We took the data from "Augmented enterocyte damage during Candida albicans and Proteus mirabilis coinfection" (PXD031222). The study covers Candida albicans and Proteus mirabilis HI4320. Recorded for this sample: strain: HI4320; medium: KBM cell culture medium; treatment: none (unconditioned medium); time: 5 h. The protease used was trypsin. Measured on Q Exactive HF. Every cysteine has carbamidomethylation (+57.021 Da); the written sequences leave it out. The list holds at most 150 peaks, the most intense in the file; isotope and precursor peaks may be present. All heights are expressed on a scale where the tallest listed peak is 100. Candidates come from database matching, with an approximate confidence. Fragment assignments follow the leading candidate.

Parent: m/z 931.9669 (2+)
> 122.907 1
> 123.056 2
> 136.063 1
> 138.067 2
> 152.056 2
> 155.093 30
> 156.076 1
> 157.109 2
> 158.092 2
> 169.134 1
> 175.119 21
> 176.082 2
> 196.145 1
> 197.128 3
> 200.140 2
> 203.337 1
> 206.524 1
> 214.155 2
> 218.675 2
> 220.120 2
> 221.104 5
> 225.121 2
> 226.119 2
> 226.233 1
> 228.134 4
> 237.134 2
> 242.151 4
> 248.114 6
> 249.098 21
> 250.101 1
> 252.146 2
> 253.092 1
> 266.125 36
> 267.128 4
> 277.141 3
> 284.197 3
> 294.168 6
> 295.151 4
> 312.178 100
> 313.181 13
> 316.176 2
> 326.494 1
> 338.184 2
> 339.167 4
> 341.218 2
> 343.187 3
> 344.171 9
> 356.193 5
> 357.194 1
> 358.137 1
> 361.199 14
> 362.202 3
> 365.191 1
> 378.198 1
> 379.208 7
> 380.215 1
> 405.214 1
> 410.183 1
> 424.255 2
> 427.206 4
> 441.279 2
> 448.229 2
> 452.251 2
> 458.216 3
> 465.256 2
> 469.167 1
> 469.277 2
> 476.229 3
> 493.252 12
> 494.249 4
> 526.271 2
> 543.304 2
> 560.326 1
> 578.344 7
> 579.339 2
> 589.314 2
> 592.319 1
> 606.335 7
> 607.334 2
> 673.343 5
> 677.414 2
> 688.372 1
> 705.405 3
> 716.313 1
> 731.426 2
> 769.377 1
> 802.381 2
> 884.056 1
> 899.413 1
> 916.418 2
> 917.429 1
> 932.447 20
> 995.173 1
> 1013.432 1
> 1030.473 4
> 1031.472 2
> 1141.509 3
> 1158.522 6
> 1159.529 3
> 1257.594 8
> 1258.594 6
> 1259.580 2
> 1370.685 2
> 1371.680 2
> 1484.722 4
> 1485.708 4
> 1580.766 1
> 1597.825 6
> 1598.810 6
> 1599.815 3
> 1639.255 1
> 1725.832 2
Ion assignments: 175.119: y1; 312.178: y2; 427.206: y3; 526.271: y4; 673.343: y5; 802.381: y6; 916.418: y7; 1030.473: y8; 1158.522: y9; 1257.594: y10; 1370.685: y11; 1484.722: y12; 1597.825: y13; 266.125: b2; 379.208: b3; 493.252: b4; 606.335: b5; 705.405: b6; 157.109: y1-H2O; 158.092: y1-NH3; 294.168: y2-H2O; 295.151: y2-NH3; 410.183: y3-NH3; 899.413: y7-NH3; 1013.432: y8-NH3; 1141.509: y9-NH3; 1580.766: y13-NH3; 248.114: b2-H2O; 249.098: b2-NH3; 361.199: b3-H2O; 476.229: b4-NH3; 589.314: b5-NH3; 688.372: b6-NH3; 465.256: b8-H2O++; 578.344: a5; 677.414: a6; 200.140: int. LN-CO; 214.155: int. QL-CO; 228.134: int. LN; 242.151: int. QL; 253.092: int. DH; 341.218: int. LNI; 356.193: int. QLN; 358.137: int. NNE; 469.277: int. QLNI; 250.101: b2-NH3 iso1; 267.128: b2 iso1; 313.181: y2 iso1; 357.194: int. QLN iso1; 362.202: b3-H2O iso1; 380.215: b3 iso1; 607.334: b5 iso1; 917.429: y7 iso1; 1031.472: y8 iso1; 1159.529: y9 iso1; 1258.594: y10 iso1; 1371.680: y11 iso1
Suggested sequence: HQLNIVQNNEFVDHR
Assignment confidence: confident, 99%
Modifications: none | Molecular formula: C80H123N27O25 | Precursor mass error: +0.5 ppm | Matched intensity: 70% | Bonds covered: 13 of 14 | From protein: Formyltetrahydrofolate deformylase (purU, B4EXS6) | Position in protein: 32-46 | Order not fixed by the main ion series: H1-Q2